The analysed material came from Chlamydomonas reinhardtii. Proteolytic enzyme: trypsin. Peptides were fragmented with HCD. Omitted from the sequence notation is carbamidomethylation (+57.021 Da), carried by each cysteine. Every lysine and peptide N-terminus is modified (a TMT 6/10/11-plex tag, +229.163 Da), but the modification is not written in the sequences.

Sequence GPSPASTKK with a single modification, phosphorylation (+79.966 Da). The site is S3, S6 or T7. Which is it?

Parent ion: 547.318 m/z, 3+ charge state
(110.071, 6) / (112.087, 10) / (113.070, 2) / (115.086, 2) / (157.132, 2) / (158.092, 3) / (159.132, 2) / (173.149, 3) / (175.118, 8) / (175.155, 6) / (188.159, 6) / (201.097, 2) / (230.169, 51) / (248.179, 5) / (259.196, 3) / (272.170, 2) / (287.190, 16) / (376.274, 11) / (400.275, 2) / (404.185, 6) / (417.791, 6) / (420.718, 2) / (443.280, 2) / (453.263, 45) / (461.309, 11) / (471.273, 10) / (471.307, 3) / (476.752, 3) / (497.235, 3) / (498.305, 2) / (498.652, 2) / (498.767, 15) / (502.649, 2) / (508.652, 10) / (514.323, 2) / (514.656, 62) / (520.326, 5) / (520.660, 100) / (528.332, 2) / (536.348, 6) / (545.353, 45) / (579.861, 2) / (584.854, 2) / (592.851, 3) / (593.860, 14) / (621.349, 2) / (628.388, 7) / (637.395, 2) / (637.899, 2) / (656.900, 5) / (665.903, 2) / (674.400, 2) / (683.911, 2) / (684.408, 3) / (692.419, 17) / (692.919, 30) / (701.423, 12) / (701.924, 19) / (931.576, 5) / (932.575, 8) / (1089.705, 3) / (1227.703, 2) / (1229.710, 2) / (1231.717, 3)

S3 is the modified position, so the peptide reads GPS(ph)PASTKK. S3, not S6, is consistent with y4^2 at 461.309, y6^2 at 545.353 and y6 at 1089.705. There is a fit between y3^2 at 417.791, y4^2 at 461.309 and y6^2 at 545.353 and S3, and none between y3^2 at 417.791, y4^2 at 461.309 and y6^2 at 545.353 and T7.

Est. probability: 0.99
Fragment assignments:
ion	m/z
y1	376.274
y3^2	417.791
y4^2	461.309
y6	1089.705
y6^2	545.353
b1	287.190
y6-H2O^2	536.348
y7-H3PO4^2	579.861
y8-H3PO4^2	628.388
b3-H3PO4	453.263
b5-H3PO4	621.349
a1	259.196
prec-H3PO4^3	514.656
tag ion	230.169